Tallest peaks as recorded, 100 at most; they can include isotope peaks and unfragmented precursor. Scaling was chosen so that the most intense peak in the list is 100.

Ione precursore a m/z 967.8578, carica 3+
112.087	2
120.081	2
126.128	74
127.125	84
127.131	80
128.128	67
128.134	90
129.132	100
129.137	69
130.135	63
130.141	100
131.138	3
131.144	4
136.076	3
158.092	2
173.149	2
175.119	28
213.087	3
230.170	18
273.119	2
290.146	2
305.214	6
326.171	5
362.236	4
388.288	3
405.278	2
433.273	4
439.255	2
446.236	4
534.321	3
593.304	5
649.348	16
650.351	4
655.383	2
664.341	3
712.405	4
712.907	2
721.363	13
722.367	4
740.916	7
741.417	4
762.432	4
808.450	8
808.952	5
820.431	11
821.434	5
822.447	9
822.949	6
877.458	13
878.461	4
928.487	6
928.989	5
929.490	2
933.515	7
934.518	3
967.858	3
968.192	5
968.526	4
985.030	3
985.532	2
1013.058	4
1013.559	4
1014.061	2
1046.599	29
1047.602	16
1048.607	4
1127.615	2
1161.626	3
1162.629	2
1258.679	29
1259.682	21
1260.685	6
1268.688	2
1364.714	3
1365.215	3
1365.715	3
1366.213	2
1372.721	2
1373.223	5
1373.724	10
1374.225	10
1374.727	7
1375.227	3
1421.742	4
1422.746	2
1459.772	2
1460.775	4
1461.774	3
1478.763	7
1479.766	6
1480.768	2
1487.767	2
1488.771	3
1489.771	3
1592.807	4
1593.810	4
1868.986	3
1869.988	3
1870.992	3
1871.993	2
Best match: [TMTpro]-GATDIDK[TMTpro]NGYPDLIVGAFGVDR
Confidence in the match: secure
Modifications: a TMTpro tag on the N-terminus and a TMTpro tag on K7
Monoisotopic mass: 2900.5529 Da
Precursor mass error: -0.5 ppm
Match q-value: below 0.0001
Organism: Homo sapiens
Measured neutral mass: 2900.552 Da
Residues the ladder does not order: G19-V20
Assignments: [(112.087, "immonium R-NH3"), (120.081, "immonium F"), (126.128, "tag reporter"), (127.125, "tag reporter"), (127.131, "tag reporter"), (128.128, "tag reporter"), (128.134, "tag reporter"), (129.132, "tag reporter"), (129.137, "tag reporter"), (130.135, "tag reporter"), (130.141, "tag reporter"), (131.138, "tag reporter"), (131.144, "tag reporter"), (136.076, "immonium Y"), (158.092, "y1-NH3"), (175.119, "y1"), (213.087, "int(PD)"), (273.119, "y2-NH3"), (290.146, "y2"), (305.214, "intact tag"), (326.171, "int(PDL)"), (362.236, "b1"), (405.278, "a2"), (433.273, "b2"), (439.255, "int(PDLI)"), (446.236, "y4"), (534.321, "b3"), (593.304, "y5"), (649.348, "b4"), (650.351, "b4 isotope"), (655.383, "b7++"), (664.341, "y6"), (712.405, "b8++"), (712.907, "b8++ isotope"), (721.363, "y7"), (722.367, "y7 isotope"), (740.916, "b9++"), (741.417, "b9++ isotope"), (762.432, "b5"), (820.431, "y8"), (821.434, "y8 isotope"), (822.447, "b10++"), (822.949, "b10++ isotope"), (877.458, "b6"), (878.461, "b6 isotope"), (928.487, "b12++"), (928.989, "b12++ isotope"), (929.490, "b12++ 2nd isotope"), (933.515, "y9"), (934.518, "y9 isotope"), (967.858, "precursor+++"), (968.192, "precursor+++ isotope"), (968.526, "precursor+++ 2nd isotope"), (985.030, "b13++"), (985.532, "b13++ isotope"), (1013.058, "y16++"), (1013.559, "y16++ isotope"), (1014.061, "y16++ 2nd isotope"), (1046.599, "y10"), (1047.602, "y10 isotope"), (1048.607, "y10 2nd isotope"), (1161.626, "y11"), (1162.629, "y11 isotope"), (1258.679, "y12"), (1259.682, "y12 isotope"), (1260.685, "y12 2nd isotope"), (1421.742, "y13"), (1422.746, "y13 isotope"), (1478.763, "y14"), (1479.766, "y14 isotope"), (1480.768, "y14 2nd isotope"), (1592.807, "y15"), (1593.810, "y15 isotope")]

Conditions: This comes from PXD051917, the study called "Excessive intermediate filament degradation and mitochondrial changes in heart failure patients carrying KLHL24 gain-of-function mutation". Biological source: Homo sapiens. For digestion, trypsin was used. Measured on Orbitrap Exploris 480 (HCD).